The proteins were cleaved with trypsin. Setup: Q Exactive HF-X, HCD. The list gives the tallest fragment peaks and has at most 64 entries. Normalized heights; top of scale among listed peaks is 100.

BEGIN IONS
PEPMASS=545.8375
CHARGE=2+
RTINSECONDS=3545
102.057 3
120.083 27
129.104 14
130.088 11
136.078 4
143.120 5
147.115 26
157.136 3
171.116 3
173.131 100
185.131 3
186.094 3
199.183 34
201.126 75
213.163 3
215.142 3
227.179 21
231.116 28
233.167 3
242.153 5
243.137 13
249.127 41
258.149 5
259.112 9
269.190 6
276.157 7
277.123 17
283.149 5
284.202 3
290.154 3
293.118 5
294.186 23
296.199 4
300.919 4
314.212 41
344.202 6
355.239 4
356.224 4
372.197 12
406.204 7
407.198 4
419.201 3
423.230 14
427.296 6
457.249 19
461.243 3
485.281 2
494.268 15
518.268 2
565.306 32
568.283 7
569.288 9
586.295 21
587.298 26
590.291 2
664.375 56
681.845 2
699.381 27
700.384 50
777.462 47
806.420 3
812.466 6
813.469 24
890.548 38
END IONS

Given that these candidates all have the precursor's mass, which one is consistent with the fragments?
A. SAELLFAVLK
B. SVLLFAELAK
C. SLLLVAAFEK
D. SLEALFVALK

SLLLVAAFEK (C).

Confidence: high, 99%
Fragment ions: 173.131: a2+, 201.126: b2+, 664.375: y6+, 777.462: y7+, 314.212: b3+, 890.548: y8+, 199.183: internal LL-CO, 565.306: y5+, 120.083: imm F, 147.115: y1+, 227.179: internal LL, 494.268: y4+, 423.230: y3+, 129.104: y1-H2O+, 130.088: y1-NH3+, 406.204: y3-NH3+, 276.157: y2+, 427.296: b4+, 258.149: y2-H2O+, 143.120: internal VA-CO, 242.153: internal VAA, 355.239: internal LVAA, 296.199: b3-H2O+, 284.202: internal LVA, 102.057: imm E, 171.116: internal VA, 213.163: internal LV, 290.154: internal AAF, 419.201: internal AAFE
Looks chimeric with: EFILEYFK, charge 2, m/z 544.79; its peaks: 277.123: b2+, 294.186: y2+, 457.249: y3+, 586.295: y4+, 699.381: y5+, 812.466: y6+